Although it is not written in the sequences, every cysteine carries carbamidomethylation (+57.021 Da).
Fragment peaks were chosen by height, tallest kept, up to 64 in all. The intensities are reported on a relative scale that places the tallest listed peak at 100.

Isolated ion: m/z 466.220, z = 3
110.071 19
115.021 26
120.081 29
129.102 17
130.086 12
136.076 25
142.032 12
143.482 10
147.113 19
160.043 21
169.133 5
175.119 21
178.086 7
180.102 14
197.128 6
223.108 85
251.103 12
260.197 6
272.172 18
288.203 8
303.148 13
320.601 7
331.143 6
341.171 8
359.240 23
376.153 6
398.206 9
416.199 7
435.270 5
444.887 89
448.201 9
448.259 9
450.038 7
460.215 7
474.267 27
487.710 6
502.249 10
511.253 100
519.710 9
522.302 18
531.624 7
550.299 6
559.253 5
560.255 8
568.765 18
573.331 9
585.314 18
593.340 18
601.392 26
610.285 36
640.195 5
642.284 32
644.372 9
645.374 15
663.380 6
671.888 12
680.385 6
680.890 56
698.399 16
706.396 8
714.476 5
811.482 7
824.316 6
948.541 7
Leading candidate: LM[Oxidation]DPELAVDALR plus a calcium ion in place of two protons (+37.947 Da), site not determined
ID confidence: probable, 90%
Observed mass: 1395.638 Da
Matched peaks: y1 175.119, b2-CH4SO 197.128, y2 288.203, y9+++ 341.171, y3 359.240, b3 376.153, p-CH4SO+++ 444.887, p-H2O+++ 460.215, y4 474.267, y9-H2O++ 502.249, y9++ 511.253, y10-NH3++ 560.255, y10++ 568.765, y5 573.331, y11-CH4SO++ 610.285, b5 640.195, y11++ 642.284, y6 644.372, b7 824.316

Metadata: The sample analysed here came from Caenorhabditis elegans. Experimental condition: treatment: BS3 cross-linking; dose: 0.5 mM BS3; extract: in-gel trypsin digest of cross-linked bands. The protease here was trypsin. Spectrometer: Orbitrap Ascend.